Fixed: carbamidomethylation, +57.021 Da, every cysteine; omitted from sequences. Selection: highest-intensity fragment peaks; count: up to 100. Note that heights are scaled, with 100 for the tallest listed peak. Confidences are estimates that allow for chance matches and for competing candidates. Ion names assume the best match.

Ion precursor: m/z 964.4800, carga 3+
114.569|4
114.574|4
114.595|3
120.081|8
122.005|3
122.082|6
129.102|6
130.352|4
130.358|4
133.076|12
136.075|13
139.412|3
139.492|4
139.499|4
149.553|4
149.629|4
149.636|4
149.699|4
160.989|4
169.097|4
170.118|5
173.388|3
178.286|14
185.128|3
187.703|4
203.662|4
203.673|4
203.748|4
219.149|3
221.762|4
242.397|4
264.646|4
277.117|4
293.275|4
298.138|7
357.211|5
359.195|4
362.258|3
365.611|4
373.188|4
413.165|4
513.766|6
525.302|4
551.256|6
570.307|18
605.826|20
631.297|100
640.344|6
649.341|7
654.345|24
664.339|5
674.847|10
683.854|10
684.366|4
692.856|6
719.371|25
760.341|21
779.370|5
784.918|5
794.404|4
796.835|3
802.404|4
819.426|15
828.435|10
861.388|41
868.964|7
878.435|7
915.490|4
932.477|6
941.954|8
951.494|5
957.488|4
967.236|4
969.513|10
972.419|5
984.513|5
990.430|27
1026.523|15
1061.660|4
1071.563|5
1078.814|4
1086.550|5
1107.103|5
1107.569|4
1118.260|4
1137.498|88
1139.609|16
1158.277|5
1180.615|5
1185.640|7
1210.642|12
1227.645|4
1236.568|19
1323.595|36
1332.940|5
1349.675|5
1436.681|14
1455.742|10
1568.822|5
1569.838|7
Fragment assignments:
631.297 → y7+
760.341 → y8+ +E
861.388 → y9+ +T
990.430 → y10+ +E
1137.498 → y11+ +F
1236.568 → y12+ +V
1323.595 → y13+ +S
1436.681 → y14+ +L
357.211 → b3+ +KLD
525.302 → b5+ +PA
654.345 → b6+ +E
1026.523 → b10+
513.766 → b10++
1139.609 → b11+ +L
570.307 → b11++
1210.642 → b12+ +A
605.826 → b12++
649.341 → b13++ +S
692.856 → b14++ +S
1455.742 → b15+ +A
1568.822 → b16+ +L
784.918 → b16++
828.435 → b17++ +S
951.494 → b19++ +VF
972.419 → y10-H2O+
683.854 → b14-H2O++
719.371 → b15-H2O++
819.426 → b17-H2O++
868.964 → b18-H2O++
169.097 → int. PA
185.128 → int. LA
277.117 → int. FE
298.138 → int. PAE
359.195 → int. LASS
373.188 → int. PFAG
413.165 → int. DPAE
120.081 → imm(F)
1569.838 → b16+ 13C
Leading candidate: KLDPAEPFAGLASSALSVFETEPGGGGMR [0.99]
Elemental formula: C127H199N33O42S
Mass error: +0.4 ppm
Intensity explained: 67%
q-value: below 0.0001
From protein: GATOR2 complex protein WDR24 (WDR24, Q96S15)
Observed mass: 2890.418 Da

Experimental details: Sample from Homo sapiens. Experimental condition: strain: U2OS; material: cells; genotype: overexpression of TMEM55B-GFP; extract: GFP immunoprecipitation, gel bands. Enzymatic digestion was performed using trypsin. Fragmentation by HCD; spectra measured on Orbitrap Fusion Lumos.